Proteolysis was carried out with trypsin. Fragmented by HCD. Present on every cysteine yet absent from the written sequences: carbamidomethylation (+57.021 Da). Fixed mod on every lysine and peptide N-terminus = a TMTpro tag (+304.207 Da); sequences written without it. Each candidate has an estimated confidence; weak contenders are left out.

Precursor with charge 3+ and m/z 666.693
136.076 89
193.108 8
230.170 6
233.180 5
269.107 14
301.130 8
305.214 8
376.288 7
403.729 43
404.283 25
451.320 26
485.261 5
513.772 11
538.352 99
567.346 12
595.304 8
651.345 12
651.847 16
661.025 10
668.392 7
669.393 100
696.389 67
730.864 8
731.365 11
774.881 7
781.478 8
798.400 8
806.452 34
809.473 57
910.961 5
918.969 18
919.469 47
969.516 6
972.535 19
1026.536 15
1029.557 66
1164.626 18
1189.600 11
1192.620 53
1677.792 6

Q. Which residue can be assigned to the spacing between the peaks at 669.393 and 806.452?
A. Here the gap is 137.059, a match for histidine (H) with its residue mass of 137.059.

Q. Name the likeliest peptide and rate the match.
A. VYEIYGYHMSK 99%

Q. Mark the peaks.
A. 136.076: immonium Y, 269.107: int. HM, 301.130: int. YH, 305.214: intact tag, 376.288: a1+, 403.729: y4++, 404.283: b1+, 451.320: y1+, 485.261: y5++, 513.772: y6++, 538.352: y2+, 567.346: b2+, 595.304: y7++, 651.847: y8++, 668.392: a3+, 669.393: y3+, 696.389: b3+, 730.864: b9++, 731.365: b9++ iso1, 781.478: a4+, 806.452: y4+, 809.473: b4+, 969.516: y5+, 972.535: b5+, 1026.536: y6+, 1029.557: b6+, 1164.626: a7+, 1189.600: y7+, 1192.620: b7+

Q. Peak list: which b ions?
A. b1, b2, b3, b4, b5, b6, b7 and b9.

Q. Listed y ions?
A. y1, y2, y3, y4, y5, y6, y7 and y8.

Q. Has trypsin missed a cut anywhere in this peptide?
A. Zero.